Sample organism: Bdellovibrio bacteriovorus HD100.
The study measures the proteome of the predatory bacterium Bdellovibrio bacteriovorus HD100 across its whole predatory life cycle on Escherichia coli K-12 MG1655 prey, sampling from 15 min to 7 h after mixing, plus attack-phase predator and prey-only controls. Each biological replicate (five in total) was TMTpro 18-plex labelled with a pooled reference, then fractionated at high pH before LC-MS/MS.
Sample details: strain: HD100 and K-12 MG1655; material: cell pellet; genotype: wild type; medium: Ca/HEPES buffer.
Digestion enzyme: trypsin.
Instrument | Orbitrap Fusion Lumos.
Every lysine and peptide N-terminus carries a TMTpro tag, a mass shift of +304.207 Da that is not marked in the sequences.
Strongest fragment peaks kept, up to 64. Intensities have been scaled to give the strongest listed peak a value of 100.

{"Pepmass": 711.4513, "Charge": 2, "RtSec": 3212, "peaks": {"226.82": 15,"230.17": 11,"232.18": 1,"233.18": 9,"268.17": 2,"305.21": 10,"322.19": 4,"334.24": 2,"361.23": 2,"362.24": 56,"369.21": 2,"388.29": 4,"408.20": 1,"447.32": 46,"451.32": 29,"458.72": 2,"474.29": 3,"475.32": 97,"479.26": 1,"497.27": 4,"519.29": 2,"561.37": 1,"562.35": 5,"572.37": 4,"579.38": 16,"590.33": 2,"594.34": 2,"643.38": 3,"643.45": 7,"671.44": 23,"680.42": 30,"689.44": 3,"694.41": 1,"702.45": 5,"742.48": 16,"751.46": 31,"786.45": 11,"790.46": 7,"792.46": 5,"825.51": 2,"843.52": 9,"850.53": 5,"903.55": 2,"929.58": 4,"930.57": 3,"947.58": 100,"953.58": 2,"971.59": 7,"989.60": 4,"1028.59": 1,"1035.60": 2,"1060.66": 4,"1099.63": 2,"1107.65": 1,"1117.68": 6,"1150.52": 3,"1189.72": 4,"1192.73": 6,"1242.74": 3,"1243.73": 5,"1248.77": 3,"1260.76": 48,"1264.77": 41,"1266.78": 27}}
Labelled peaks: 451.32 y1 +K, 579.38 y2 +Q, 680.42 y3 +T, 751.46 y4 +A, 850.53 y5 +V, 947.58 y6 +P, 474.29 y6²⁺, 1060.66 y7 +I, 362.24 b1 +G, 475.32 b2 +I, 572.37 b3 +P, 671.44 b4 +V, 742.48 b5 +A, 843.52 b6 +T, 971.59 b7 +Q, 562.35 y2-NH3, 929.58 y6-H2O, 825.51 b6-H2O, 953.58 b7-H2O, 334.24 a1, 447.32 a2, 643.45 a4, 702.45 prec-H2O²⁺, 268.17 internal PVA, 369.21 internal PVAT, 497.27 internal PVATQ, 305.21 tag ion
Top hit: GIPVATQK - 99%
Molecular formula: C52[13C]14H114N12[15N]4O17
Error: -1.3 ppm
Share of listed intensity explained: 68%
Backbone bonds with an ion: 7 of 7
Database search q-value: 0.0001
Protein's organism: Bdellovibrio bacteriovorus
Precursor neutral mass: 1420.888 Da